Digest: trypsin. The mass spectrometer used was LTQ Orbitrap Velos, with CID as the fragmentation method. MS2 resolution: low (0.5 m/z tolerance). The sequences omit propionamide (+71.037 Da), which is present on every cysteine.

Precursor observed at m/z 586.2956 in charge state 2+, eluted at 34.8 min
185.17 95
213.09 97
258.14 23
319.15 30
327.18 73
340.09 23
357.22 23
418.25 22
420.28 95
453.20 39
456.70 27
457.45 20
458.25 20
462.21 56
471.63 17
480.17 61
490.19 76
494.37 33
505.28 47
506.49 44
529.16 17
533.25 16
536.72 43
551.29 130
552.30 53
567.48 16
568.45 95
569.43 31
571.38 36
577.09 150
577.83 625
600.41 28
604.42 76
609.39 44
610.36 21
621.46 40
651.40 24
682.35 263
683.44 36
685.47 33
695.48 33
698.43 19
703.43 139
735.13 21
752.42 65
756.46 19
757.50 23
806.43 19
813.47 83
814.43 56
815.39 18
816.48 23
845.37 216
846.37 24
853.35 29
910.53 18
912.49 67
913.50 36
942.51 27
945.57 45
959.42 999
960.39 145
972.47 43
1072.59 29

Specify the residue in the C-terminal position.
The residue is lysine (K).

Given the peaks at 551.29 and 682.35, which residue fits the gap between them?
The match is methionine (M): gap 131.06, residue mass 131.04.

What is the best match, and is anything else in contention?
VINYMMTTAK, probability 99%

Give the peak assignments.
959.42 y(8) | 682.35 y(6) | 845.37 y(7) | 577.09 precursor-H2O 2+ | 960.39 y(8) 13C | 551.29 y(5) | 213.09 b(2) | 420.28 y(4) | 185.17 a(2) | 490.19 b(4) | 327.18 b(3) | 752.42 b(6) | 480.17 y(8) 2+ | 462.21 a(4) | 552.30 y(5) 13C | 536.72 y(9) 2+ | 683.44 y(6) 13C | 319.15 y(3) | 853.35 b(7) | 1072.59 y(9) | 846.37 y(7) 13C | 533.25 y(5)-H2O

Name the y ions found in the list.
y3, y4, y5, y6, y7, y8 and y9.

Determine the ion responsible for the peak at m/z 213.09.
Assignment for m/z 213.09: b(2), i.e. the first 2 residues (VI), charge 1+.

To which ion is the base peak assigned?
At m/z 959.42 the ion is y(8), which denotes the last 8 residues (NYMMTTAK), charge 1+.